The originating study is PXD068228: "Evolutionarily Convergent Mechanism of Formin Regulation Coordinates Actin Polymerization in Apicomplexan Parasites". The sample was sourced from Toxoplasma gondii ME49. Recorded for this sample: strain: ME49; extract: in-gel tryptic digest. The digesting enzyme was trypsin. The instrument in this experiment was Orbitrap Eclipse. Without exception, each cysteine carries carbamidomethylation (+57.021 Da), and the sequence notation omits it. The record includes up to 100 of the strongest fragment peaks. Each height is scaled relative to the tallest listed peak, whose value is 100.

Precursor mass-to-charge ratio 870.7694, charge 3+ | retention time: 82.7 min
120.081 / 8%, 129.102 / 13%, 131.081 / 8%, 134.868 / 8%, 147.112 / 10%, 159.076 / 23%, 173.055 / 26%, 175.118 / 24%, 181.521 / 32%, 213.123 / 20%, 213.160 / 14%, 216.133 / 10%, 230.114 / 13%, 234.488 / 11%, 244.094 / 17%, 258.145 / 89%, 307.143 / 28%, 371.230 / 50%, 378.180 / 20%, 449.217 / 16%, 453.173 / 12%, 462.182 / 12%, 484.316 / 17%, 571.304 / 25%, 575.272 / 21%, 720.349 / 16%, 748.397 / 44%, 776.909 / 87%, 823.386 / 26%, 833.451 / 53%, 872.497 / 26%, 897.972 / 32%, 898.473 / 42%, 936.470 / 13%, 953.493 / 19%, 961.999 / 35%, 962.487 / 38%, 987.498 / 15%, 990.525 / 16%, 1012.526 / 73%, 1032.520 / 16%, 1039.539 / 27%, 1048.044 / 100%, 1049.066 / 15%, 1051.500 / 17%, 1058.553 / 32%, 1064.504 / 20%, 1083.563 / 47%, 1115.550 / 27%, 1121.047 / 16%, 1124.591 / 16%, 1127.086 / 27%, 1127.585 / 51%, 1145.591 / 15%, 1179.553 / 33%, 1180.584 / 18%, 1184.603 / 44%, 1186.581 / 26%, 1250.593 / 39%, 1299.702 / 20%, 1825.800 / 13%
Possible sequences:
1. DGANSAATQELGPGSLPGDLLEEGRR, 90%
Modifications: none | Elemental formula: C107H176N34O42 | Theoretical neutral mass: 2609.2681 Da | Precursor error: +7.0 ppm | Cleavages seen: 14 of 25 | Protein: Uncharacterized protein (TGME49_243460, S8FA25) | Species: Toxoplasma gondii | Order not shown by the fragments: D1-G2, P13-L16, P17-D19, L20-R25
Peak annotations: int(SA-CO) (131.081) | int(SA) (159.076) | b2 (173.055) | y1 (175.118) | int(TQ) (230.114) | b3 (244.094) | int(GSL) (258.145) | y10^2 (571.304) | y14^2 (748.397) | y15^2 (776.909) | y16^2 (833.451) | y7 (872.497) | y17^2 (897.972) | y17^2 M+1 (898.473) | y18-NH3^2 (953.493) | y18^2 (961.999) | y19^2 (1012.526) | y20-NH3^2 (1039.539) | y20^2 (1048.044) | y21^2 (1083.563) | y22^2 (1127.086) | y22^2 M+1 (1127.585)